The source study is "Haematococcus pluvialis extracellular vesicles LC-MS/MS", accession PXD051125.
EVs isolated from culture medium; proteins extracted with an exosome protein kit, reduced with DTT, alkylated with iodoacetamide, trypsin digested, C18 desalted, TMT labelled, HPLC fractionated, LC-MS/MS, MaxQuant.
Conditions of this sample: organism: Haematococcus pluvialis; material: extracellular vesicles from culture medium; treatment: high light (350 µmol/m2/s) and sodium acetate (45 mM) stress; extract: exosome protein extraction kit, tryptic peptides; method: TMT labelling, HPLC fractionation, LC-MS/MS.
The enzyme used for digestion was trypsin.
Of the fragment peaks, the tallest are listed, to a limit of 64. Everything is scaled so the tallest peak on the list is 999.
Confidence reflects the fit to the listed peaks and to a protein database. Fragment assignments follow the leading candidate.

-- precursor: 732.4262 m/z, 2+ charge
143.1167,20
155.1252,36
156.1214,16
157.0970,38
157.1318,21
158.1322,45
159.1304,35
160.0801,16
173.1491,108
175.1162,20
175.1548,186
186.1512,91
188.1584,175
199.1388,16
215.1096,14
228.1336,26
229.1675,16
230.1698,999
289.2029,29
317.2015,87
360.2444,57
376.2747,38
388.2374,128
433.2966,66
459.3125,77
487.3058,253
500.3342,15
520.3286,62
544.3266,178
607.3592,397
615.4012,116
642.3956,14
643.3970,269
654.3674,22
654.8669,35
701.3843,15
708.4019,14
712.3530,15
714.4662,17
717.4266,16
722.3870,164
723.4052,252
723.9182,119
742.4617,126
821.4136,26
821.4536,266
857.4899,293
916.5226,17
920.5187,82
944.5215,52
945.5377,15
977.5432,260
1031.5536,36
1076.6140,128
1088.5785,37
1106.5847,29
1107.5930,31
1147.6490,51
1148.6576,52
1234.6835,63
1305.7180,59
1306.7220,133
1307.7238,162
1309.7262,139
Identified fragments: y1 +K(+229.16) 376.2747 | y2 +G 433.2966 | y3 +S 520.3286 | y4 +S 607.3592 | y5 +D 722.3870 | y6 +V 821.4536 | y7 +V 920.5187 | y8 +G 977.5432 | y9 +V 1076.6140 | y10 +A 1147.6490 | b1 +(+229.16)-S 317.2015 | b2 +A 388.2374 | b3 +V 487.3058 | b4 +G 544.3266 | b5 +V 643.3970 | b6 +V 742.4617 | b7 +D 857.4899 | b8 +S 944.5215 | b9 +S 1031.5536 | b10 +G 1088.5785 | a1 289.2029 | a2 360.2444 | a3 459.3125 | a5 615.4012 | a6 714.4662 | a8 916.5226 | prec-NH3++ 723.9182 | internal VG 157.0970 | internal AVG 228.1336 | cleaved tag 230.1698 | y10 isotope 1148.6576
Candidate: (+229.16)-SAVGVVDSSGK(+229.16)
Est. probability: 99%
Calculated monoisotopic mass: 1462.8397 Da | Error: -1.3 ppm | Intensity explained: 71% | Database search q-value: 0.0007 | Residues whose order the peaks leave open: none